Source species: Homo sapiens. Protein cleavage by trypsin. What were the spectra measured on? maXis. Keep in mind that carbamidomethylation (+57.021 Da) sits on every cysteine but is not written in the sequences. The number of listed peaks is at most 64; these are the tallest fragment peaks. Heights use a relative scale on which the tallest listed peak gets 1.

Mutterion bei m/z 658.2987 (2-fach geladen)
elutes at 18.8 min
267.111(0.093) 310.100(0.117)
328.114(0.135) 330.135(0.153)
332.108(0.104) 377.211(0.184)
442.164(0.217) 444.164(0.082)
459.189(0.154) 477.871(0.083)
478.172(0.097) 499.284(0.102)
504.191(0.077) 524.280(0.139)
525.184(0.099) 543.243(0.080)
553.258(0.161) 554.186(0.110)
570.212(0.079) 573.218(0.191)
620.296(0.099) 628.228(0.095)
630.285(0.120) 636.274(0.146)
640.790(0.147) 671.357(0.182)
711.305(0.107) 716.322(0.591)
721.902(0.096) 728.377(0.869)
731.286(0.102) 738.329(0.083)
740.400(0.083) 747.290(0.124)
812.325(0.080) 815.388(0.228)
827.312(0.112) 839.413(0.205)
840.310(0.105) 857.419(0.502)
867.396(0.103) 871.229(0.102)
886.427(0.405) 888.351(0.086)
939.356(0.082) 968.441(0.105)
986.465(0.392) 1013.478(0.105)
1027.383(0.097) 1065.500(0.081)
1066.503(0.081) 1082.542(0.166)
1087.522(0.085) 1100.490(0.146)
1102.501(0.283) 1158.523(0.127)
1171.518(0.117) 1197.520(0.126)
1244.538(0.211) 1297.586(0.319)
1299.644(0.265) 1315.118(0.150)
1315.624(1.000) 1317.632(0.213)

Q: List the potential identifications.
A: TGGNEEGFFTTR - secure

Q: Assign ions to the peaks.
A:
* 330.135 = b4
* 377.211 = y3
* 442.164 = b5-17
* 459.189 = b5
* 524.280 = y4
* 570.212 = b6-18
* 628.228 = b7-17
* 671.357 = y5
* 728.377 = y6
* 839.413 = y7-18
* 857.419 = y7
* 968.441 = y8-18
* 986.465 = y8
* 1100.490 = y9
* 1197.520 = y11-17

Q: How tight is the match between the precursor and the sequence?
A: theoretical_mz=658.2993; error=-0.9 ppm.

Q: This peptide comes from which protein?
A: Isoform C of Fibulin-1 (FBLN1, P23142-4), residues 622 to 633.

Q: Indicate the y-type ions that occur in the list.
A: y3, y4, y5, y6, y7, y8 and y9.

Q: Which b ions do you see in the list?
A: b4 and b5.